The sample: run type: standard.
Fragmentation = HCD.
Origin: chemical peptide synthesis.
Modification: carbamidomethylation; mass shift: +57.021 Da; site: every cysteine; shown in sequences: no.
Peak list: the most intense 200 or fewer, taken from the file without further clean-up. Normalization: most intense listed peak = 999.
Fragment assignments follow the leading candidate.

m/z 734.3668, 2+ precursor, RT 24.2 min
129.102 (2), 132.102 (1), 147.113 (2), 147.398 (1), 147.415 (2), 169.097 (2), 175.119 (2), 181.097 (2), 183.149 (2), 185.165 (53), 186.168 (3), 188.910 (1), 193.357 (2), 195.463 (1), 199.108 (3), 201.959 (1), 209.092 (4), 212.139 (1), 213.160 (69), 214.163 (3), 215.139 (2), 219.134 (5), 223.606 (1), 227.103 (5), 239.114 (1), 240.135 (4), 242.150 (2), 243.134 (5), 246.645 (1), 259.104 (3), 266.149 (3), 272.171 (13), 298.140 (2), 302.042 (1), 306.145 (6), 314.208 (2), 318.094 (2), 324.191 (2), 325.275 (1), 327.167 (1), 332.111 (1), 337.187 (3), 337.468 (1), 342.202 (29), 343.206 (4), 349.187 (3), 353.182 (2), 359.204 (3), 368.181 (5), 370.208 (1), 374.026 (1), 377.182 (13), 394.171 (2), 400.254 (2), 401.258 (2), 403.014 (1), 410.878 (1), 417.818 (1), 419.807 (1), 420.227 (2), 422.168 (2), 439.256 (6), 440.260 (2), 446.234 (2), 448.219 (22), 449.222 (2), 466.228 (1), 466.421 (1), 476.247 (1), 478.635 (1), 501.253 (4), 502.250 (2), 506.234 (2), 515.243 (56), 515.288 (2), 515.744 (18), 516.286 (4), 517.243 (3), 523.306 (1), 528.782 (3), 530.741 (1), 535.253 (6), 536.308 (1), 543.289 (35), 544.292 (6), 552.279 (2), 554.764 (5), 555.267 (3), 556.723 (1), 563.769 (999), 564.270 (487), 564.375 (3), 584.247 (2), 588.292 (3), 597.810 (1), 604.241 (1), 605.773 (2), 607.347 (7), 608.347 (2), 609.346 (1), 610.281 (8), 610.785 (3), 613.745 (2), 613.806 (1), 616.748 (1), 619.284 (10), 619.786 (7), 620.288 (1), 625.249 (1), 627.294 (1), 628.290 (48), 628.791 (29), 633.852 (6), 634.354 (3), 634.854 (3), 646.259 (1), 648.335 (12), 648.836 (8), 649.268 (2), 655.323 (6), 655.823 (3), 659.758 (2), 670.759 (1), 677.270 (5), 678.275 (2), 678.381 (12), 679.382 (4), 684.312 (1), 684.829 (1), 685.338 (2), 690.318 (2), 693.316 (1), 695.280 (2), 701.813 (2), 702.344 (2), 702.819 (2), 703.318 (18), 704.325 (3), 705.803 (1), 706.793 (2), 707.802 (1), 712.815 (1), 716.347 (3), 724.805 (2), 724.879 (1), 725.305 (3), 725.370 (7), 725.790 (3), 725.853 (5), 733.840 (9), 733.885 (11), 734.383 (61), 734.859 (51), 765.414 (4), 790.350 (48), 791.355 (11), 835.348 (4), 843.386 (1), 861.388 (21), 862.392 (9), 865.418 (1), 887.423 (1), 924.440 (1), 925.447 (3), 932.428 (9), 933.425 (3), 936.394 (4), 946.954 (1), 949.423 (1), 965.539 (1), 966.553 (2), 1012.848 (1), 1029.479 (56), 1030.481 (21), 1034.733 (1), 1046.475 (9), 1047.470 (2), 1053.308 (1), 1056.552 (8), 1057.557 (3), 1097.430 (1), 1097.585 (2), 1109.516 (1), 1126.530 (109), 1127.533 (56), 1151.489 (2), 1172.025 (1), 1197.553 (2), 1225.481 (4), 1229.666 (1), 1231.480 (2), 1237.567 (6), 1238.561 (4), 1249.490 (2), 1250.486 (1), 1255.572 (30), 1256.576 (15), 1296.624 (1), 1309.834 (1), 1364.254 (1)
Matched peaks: 563.769 y11++, 564.270 y11++ isotope, 1126.530 y11, 213.160 b2, 515.243 y10++, 1029.479 y10, 1127.533 y11 isotope, 185.165 a2, 628.290 y12++, 790.350 y7, 543.289 y5, 1255.572 y12, 342.202 b3, 628.791 y12++ isotope, 861.388 y8, 1030.481 y10 isotope, 703.318 y6, 515.744 y10++ isotope, 1256.576 y12 isotope, 272.171 y2, 678.381 b7, 791.355 y7 isotope, 619.284 y12-H2O++, 862.392 y8 isotope, 932.428 y9, 607.347 b6, 619.786 y12-H2O++ isotope, 544.292 y5 isotope, 1237.567 y12-H2O, 439.256 b4, 227.103 int. EP, 554.764 y11-H2O++, 243.134 int. IE, 725.853 p-NH3++, 209.092 int. EP-H2O, 765.414 b8, 679.382 b7 isotope, 343.206 b3 isotope, 1238.561 y12-H2O isotope, 240.135 int. PAA, 704.325 y6 isotope, 214.163 b2 isotope, 186.168 a2 isotope, 359.204 y3, 555.267 y11-H2O++ isotope, 266.149 int. PPA, 925.447 b9, 337.187 int. PPAA, 199.108 int. EP-CO, 933.425 y9 isotope, 215.139 int. IE-CO, 175.119 y1, 446.234 y4, 506.234 y10-H2O++, 169.097 int. PA, 608.347 b6 isotope, 584.247 int. PPAASC, 314.208 a3, 324.191 b3-H2O, 440.260 b4 isotope, 536.308 b5, 684.829 y13++, 620.288 y12-H2O++ 2nd isotope, 609.346 b6 2nd isotope, 327.167 int. PAAS
Leading candidate: VIEPPAASCPSSPR
Match confidence: near certain
Runners-up: none
Mods: only the fixed ones
Elemental formula: C62H102N18O21S
Calculated mass: 1466.7188 Da
Mass error: +0.2 ppm
Bond coverage: 13 of 13
Neutral mass: 1466.719 Da